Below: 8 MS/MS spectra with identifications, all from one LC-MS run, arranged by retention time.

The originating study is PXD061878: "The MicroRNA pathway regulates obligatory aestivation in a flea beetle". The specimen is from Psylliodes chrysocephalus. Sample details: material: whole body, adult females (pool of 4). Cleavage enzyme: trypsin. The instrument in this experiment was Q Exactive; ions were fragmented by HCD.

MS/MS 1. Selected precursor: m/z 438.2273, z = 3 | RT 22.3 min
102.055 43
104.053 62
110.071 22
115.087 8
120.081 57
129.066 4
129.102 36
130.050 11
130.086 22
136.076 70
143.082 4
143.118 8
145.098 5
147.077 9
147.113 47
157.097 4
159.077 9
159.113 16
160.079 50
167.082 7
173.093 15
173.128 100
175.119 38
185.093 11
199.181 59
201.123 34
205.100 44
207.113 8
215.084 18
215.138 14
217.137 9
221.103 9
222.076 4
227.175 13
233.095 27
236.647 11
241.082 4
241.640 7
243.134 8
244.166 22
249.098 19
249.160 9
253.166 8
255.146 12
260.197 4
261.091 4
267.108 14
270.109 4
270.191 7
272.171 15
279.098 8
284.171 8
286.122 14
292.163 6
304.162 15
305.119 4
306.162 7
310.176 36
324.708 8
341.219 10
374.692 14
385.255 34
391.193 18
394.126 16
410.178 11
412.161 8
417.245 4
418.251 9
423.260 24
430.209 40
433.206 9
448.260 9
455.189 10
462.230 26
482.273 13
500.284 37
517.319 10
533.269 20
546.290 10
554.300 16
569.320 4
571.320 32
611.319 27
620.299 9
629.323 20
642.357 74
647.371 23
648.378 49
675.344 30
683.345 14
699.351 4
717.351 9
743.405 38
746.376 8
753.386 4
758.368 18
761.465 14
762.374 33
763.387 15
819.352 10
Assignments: y1 147.113, y2 310.176, y3 423.260, y4 554.300, y5 683.345, b2 270.191, b4 500.284, b5 629.323, b6 758.368, y1-H2O 129.102, y1-NH3 130.086, y2-H2O 292.163, y2-NH3++ 147.077, b2-NH3 253.166, b4-H2O 482.273, b4-H2O++ 241.640, b5-H2O 611.319, b5-H2O++ 306.162, E immonium 102.055, M immonium 104.053, Y immonium 136.076
Suggested sequence: LRETEEMLYK picked at isotope +1 99%

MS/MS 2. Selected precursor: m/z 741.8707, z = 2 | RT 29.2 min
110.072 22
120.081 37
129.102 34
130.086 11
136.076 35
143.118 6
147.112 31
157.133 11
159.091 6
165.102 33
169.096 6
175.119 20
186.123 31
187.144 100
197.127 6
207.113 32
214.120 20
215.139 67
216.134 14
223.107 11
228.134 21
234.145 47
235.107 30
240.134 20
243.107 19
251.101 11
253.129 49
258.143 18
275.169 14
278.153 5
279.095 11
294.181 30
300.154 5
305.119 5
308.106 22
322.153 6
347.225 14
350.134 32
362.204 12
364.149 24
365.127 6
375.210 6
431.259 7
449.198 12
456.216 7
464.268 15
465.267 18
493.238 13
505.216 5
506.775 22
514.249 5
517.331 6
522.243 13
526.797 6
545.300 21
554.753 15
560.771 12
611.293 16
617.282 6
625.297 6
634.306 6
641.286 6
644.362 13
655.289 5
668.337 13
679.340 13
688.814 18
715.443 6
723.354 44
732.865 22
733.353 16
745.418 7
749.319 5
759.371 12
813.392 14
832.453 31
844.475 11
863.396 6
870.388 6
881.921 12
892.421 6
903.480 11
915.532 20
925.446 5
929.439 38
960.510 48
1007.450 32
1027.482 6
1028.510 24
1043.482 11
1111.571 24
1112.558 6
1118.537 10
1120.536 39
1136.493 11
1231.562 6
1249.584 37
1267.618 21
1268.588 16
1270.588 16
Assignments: y1 147.112, y2 275.169, y4 431.259, y5 545.300, y6 644.362, y7 745.418, y8 832.453, y9 903.480, y10 960.510, y11 1120.536, y11++ 560.771, y12 1267.618, y12++ 634.306, b2 215.139, b3 362.204, b4 522.243, y1-H2O 129.102, y1-NH3 130.086, y2-NH3 258.143, y12-H2O 1249.584, y12-H2O++ 625.297, b2-H2O 197.127, a2 187.144, parent-NH3++ 732.865, int FC(+57.02)G 365.127, F immonium 120.081
Suggested sequence: TIFC(+57.02)GASTVNGVQK picked at isotope +1 90%

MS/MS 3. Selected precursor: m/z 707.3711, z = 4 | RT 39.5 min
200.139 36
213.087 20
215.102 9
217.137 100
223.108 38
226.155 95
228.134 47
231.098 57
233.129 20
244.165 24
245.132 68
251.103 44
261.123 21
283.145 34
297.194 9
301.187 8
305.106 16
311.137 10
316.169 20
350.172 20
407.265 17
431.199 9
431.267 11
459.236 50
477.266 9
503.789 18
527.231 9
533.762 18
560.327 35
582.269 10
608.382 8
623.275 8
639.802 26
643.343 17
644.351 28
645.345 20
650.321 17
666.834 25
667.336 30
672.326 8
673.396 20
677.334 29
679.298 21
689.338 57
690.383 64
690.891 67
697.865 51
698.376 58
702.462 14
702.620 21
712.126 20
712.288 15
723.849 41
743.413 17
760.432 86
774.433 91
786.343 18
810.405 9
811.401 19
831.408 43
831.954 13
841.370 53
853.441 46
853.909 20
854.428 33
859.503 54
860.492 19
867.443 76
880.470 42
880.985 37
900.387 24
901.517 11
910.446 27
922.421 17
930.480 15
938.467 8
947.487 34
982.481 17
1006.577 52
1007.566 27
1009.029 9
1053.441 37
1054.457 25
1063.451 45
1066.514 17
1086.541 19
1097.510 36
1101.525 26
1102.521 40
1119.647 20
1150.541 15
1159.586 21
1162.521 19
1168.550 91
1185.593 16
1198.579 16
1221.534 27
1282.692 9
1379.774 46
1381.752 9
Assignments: y3 431.267, y5 673.396, y6 760.432, y7 859.503, y8 1006.577, y8++ 503.789, y9 1119.647, y9++ 560.327, y10 1282.692, y11 1379.774, y11++ 690.383, y13++ 774.433, y14++ 831.954, y15++ 880.470, y21+++ 811.401, y23+++ 867.443, b2 226.155, b10 1066.514, b10++ 533.762, b12++ 639.802, b14++ 723.849, b16++ 853.909, b17++ 910.446, b19+++ 689.338, y6-NH3 743.413, parent-H2O++++ 702.620, int KPA 297.194, y11++ iso1 690.891
Suggested sequence: PKPAKQEGDDPDPAPYLFVSLEQKR picked at isotope +1 99%

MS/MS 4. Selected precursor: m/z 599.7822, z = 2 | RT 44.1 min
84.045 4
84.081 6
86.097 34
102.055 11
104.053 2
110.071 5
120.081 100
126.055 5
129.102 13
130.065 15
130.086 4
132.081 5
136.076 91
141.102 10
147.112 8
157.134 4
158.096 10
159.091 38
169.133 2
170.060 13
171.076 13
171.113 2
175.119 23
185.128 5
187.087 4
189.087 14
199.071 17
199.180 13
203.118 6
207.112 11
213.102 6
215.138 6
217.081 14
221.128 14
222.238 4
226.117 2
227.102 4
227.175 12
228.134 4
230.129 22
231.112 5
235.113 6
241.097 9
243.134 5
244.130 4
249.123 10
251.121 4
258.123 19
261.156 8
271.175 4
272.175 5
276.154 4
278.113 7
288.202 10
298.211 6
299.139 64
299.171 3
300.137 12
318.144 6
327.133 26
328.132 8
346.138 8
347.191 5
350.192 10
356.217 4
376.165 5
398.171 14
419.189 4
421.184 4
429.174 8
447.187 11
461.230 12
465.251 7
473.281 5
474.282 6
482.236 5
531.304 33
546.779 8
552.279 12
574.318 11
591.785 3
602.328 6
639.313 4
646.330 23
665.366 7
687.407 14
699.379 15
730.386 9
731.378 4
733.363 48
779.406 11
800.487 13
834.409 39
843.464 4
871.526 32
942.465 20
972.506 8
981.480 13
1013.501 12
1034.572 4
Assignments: y1 175.119, y2 288.202, y3 474.282, y4 531.304, y5 646.330, y6 733.363, y7 834.409, y8 981.480, b2 217.081, y2-NH3 271.175, y8-H2O++ 482.236, b2-H2O 199.071, b3-H2O 346.138, b4-H2O 447.187, a1 102.055, a2 189.087, E-H2O immonium 84.045, L/I immonium 86.097, F immonium 120.081, W immonium 159.091
Suggested sequence: ESFTSDGWLR picked at isotope +1 99%

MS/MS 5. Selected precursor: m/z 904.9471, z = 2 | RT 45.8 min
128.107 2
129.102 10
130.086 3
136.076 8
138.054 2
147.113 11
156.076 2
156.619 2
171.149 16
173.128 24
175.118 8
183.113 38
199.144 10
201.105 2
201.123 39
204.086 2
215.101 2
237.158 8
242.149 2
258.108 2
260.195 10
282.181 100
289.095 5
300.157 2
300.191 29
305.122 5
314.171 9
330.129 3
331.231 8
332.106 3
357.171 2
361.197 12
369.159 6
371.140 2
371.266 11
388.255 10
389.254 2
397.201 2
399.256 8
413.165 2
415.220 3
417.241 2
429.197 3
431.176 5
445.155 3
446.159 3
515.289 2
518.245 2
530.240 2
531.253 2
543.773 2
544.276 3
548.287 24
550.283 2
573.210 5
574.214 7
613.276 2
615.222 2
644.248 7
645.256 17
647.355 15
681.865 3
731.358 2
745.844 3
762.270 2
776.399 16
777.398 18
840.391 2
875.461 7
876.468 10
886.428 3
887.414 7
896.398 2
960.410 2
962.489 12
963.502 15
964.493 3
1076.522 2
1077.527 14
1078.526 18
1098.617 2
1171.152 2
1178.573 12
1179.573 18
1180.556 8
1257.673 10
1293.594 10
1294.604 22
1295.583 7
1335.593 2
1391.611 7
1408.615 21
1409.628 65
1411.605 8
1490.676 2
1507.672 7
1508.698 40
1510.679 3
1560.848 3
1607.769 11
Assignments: y1 147.113, y2 260.195, y3 331.231, y4 388.255, y5 548.287, y6 647.355, y7 776.399, y8 875.461, y9 962.489, y10 1077.527, y11 1178.573, y12 1293.594, y13 1408.615, y14 1507.672, b2 201.123, b3 300.191, b4 399.256, y1-H2O 129.102, y1-NH3 130.086, y5-NH3 531.253, y13-NH3 1391.611, y14-NH3 1490.676, y14-NH3++ 745.844, b2-H2O 183.113, b3-H2O 282.181, a2 173.128, a4 371.266, int VV-CO 171.149, int VV 199.144, int VD 215.101, int GAL 242.149, int C(+57.02)GA 289.095, int VVD 314.171, int VDD 330.129, int DDT 332.106, int TVVD 415.220, int VVDD 429.197, int VDDT 431.176, y7 iso1 777.398, y8 iso1 876.468, y10 iso1 1078.526, y11 iso1 1179.573, y12 iso1 1294.604, y13 iso1 1409.628
Suggested sequence: VTVVDDTDSVEVC(+57.02)GALK picked at isotope +2 99%

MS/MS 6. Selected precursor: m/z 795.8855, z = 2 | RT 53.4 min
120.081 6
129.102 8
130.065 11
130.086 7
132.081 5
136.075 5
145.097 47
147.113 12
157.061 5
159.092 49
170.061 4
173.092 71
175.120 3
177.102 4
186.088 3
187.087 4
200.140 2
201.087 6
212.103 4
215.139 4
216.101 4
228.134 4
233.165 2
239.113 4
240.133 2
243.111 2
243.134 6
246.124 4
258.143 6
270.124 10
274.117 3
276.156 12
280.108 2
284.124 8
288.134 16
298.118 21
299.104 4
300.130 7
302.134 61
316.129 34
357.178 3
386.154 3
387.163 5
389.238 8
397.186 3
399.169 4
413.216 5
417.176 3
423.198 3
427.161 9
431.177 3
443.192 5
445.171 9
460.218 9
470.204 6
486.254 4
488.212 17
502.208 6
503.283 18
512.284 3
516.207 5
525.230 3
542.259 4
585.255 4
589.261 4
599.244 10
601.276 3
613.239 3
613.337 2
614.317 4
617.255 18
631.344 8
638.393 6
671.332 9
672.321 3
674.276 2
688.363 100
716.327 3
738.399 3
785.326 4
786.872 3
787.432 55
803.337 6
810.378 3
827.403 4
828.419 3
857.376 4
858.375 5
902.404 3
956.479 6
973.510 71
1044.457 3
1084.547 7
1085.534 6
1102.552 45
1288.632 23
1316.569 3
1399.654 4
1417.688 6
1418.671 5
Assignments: y1 147.113, y2 276.156, y3 389.238, y4 503.283, y5 631.344, y6 688.363, y7 787.432, y8 973.510, y9 1102.552, y10 1288.632, b2 173.092, b3 302.134, b4 488.212, b5 617.255, b6 803.337, b7 902.404, y1-H2O 129.102, y1-NH3 130.086, y2-H2O 258.143, y4-NH3 486.254, y5-NH3 614.317, y6-NH3 671.332, y8-NH3 956.479, y9-H2O 1084.547, y9-NH3 1085.534, y11-H2O 1399.654, b3-H2O 284.124, b4-H2O 470.204, b5-H2O 599.244, b6-H2O 785.326, a2 145.097, a4 460.218, a5 589.261, parent-NH3++ 786.872, int GQ 186.088, int NL-CO 200.140, int AE 201.087, int LE-CO 215.139, int NL 228.134, int QN 243.111, int LE 243.134, int EW-CO 288.134, int EW-H2O 298.118, int GQN 300.130, int EW 316.129, int NLE 357.178, int AEW 387.163, int GQNL 413.216, int EWE-H2O 427.161, int EWE 445.171, int WEW 502.208, int AEWE 516.207, int WEWV 601.276, W immonium 159.092
Suggested sequence: TAEWEWVGQNLEK picked at isotope +1 99%

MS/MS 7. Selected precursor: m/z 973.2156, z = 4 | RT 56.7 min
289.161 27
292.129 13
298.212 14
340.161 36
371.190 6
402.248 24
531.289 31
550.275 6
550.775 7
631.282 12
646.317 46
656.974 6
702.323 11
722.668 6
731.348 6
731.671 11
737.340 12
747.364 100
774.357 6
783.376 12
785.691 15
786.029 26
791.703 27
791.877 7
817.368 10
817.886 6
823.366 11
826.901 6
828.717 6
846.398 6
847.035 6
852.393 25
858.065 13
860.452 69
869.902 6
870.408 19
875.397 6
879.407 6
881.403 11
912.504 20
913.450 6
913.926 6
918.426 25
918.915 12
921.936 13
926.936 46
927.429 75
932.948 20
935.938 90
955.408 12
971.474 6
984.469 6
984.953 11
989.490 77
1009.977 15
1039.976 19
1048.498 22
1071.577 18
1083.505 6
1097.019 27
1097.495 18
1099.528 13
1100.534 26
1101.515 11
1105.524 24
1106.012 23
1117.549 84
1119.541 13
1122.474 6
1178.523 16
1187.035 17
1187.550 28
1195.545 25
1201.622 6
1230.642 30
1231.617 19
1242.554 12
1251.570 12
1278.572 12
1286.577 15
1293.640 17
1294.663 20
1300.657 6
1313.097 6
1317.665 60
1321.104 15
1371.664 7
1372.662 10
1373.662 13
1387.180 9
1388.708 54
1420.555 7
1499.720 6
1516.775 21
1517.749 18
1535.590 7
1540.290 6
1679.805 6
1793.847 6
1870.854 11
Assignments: y2 289.161, y3 402.248, y4 531.289, y5 646.317, y6 747.364, y7 860.452, y8 989.490, y9 1117.549, y10 1230.642, y11 1317.665, y12 1388.708, y13 1516.775, y14 1679.805, y15 1793.847, y17++ 1009.977, b10 1071.577, b15++ 791.877, b18 1870.854, b18++ 935.938, b19++ 984.469, b20++ 1048.498, b21++ 1105.524, b21+++ 737.340, b22++ 1187.035, b22+++ 791.703, b24++ 1286.577, b24+++ 858.065, y8-H2O 971.474, y9-H2O 1099.528, y9-NH3 1100.534, y9-H2O++ 550.275, y9-NH3++ 550.775, y11-NH3 1300.657, y12-NH3 1371.664, y13-NH3 1499.720, y19-H2O++ 1101.515, b15-NH3++ 783.376, b16-NH3++ 826.901, b17-H2O++ 869.902, b17-NH3++ 870.408, b18-H2O++ 926.936, b18-NH3++ 927.429, b20-NH3++ 1039.976, b21-NH3++ 1097.019, b22-NH3++ 1178.523, b23-NH3++ 1242.554, b25-H2O++ 1321.104, int YQ 292.129, int LAL 298.212, int NPQ 340.161, int LQE 371.190, int PQNYQ 631.282, int PQNYQA 702.323, y12-NH3 iso1 1372.662, y12-NH3 iso2 1373.662
Suggested sequence: QLNLALHSGHSSSYSSSNPQNYQASLQELTDELNR picked at isotope +1 90% or QLNLALHSGHSSSYSSSNPQN(+0.98)YQASLQELTDELNR 5%
The 1 Da shift has two readings: isotope or deamidation.

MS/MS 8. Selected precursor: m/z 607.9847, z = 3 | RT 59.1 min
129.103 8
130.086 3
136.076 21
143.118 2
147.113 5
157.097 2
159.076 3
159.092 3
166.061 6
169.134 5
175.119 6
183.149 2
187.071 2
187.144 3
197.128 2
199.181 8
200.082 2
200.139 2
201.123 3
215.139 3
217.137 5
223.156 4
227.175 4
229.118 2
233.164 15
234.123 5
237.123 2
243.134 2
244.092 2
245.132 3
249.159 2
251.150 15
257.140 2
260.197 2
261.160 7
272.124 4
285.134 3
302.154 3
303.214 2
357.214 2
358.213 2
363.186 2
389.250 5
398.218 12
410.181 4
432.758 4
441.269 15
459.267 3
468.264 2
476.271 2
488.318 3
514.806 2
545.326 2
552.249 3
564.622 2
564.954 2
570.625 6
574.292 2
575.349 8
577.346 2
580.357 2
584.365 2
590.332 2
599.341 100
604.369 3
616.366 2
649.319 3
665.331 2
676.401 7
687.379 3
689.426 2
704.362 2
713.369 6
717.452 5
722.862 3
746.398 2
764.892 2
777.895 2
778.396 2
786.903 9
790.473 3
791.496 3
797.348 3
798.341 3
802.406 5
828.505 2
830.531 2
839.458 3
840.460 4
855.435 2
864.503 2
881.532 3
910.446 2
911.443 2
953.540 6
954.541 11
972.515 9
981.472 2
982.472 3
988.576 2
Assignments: y1 175.119, y3 389.250, y4 488.318, y5 575.349, y6 676.401, y7 839.458, b2 187.071, b3 244.092, b7 797.348, b9 981.472, a2 159.076, Y immonium 136.076, y7 iso1 840.460, b9 iso1 982.472
Suggested sequence: DAGYKFDIAYTSVLTR picked at isotope +2 90%